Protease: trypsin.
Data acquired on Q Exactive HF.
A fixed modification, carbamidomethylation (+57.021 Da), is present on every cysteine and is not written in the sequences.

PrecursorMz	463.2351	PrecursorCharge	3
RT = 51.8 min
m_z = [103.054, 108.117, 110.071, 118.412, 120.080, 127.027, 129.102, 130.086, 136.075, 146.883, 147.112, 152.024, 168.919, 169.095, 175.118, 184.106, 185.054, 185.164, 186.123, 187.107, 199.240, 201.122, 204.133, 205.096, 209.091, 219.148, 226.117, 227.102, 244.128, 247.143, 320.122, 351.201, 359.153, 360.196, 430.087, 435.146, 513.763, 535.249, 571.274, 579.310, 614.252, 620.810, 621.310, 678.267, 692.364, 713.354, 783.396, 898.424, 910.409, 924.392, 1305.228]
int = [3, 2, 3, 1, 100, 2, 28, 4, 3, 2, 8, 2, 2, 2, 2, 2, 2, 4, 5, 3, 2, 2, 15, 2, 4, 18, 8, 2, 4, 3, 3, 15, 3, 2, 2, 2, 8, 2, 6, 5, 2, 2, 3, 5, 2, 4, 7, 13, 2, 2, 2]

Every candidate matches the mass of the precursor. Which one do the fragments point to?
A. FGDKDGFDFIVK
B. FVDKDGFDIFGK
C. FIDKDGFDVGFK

B (FVDKDGFDIFGK). Ion types: b and y; matched: 4 for A, 10 for B and 3 for C.

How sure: near certain
Fragment assignments: 147.112 (y1) | 204.133 (y2) | 351.201 (y3) | 579.310 (y5) | 783.396 (y7) | 898.424 (y8) | 513.763 (y9 2+) | 571.274 (y10 2+) | 620.810 (y11 2+) | 247.143 (b2) | 129.102 (y1-H2O) | 130.086 (y1-NH3) | 186.123 (y2-H2O) | 187.107 (y2-NH3) | 219.148 (a2) | 205.096 (internal-GF) | 244.128 (internal-DK) | 320.122 (internal-DGF) | 359.153 (internal-DKD) | 435.146 (internal-DGFD) | 120.080 (Imm-F) | 621.310 (y11 2+ M+1)